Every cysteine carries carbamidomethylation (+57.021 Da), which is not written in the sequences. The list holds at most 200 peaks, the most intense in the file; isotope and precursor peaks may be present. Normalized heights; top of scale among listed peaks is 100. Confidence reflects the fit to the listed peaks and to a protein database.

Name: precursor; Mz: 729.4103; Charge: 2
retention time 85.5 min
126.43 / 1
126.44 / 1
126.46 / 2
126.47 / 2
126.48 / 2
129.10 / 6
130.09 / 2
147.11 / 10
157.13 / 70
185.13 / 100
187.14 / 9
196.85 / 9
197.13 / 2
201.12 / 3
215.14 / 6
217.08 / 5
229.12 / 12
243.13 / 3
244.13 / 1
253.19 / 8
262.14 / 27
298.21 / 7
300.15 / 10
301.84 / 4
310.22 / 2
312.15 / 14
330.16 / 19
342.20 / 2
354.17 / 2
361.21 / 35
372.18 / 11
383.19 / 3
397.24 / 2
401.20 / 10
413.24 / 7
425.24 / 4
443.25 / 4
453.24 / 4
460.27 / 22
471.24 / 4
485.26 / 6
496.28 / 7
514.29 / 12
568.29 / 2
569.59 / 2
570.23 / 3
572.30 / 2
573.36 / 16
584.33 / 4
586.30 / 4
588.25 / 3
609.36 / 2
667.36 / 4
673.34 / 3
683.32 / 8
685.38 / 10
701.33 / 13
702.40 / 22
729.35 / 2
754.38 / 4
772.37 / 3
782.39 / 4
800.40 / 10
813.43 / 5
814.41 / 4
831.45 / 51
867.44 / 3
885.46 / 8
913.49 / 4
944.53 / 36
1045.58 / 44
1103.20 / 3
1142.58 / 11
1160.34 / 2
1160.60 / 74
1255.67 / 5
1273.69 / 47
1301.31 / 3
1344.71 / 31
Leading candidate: IALDTLEELVVDK
Match confidence: 0.99
Runners-up: none in contention
Chemical formula: C65H112N14O23
Matched intensity: 82%
Bond coverage: 11 of 12
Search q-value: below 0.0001
Taxon: Sordaria macrospora
Stretches of unproven order: I1-A2
Peaks accounted for: 129.10 [y1-18] | 130.09 [y1-17] | 147.11 [y1] | 157.13 [a2] | 185.13 [b2] | 187.14 [internal TL-28] | 197.13 [internal TL-18] | 201.12 [internal LD-28] | 215.14 [internal TL] | 217.08 [internal DT] | 229.12 [internal LD] | 243.13 [internal LE] | 244.13 [y2-18] | 262.14 [y2] | 298.21 [b3] | 300.15 [internal ALD] | 312.15 [internal LDT-18] | 330.16 [internal LDT] | 342.20 [internal ELV] | 354.17 [internal LEE-18] | 361.21 [y3] | 372.18 [internal LEE] | 401.20 [internal ALDT] | 413.24 [b4] | 443.25 [y4-17] | 460.27 [y4] | 471.24 [internal EELV] | 485.26 [internal LEEL] | 496.28 [b5-18] | 514.29 [b5] | 572.30 [y10-17(2+)] | 573.36 [y5] | 609.36 [b6-18] | 685.38 [y6-17] | 702.40 [y6] | 813.43 [y7-18] | 814.41 [y7-17] | 831.45 [y7] | 867.44 [b8-18] | 885.46 [b8] | 944.53 [y8] | 1045.58 [y9] | 1160.60 [y10] | 1255.67 [y11-18] | 1273.69 [y11]

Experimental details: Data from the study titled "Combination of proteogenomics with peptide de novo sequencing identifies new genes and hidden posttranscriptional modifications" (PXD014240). The sample was taken from Sordaria macrospora. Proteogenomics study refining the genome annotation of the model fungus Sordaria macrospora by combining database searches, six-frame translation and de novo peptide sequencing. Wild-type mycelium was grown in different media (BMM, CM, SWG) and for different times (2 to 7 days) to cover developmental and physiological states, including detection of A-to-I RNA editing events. Experimental condition: strain: R19027 (wild type); genotype: wild type; genome: PRJNA391581; material: mycelium; time: 7 days; medium: BMM liquid medium; method: trypsin digestion, pH 8. The digest was prepared with trypsin.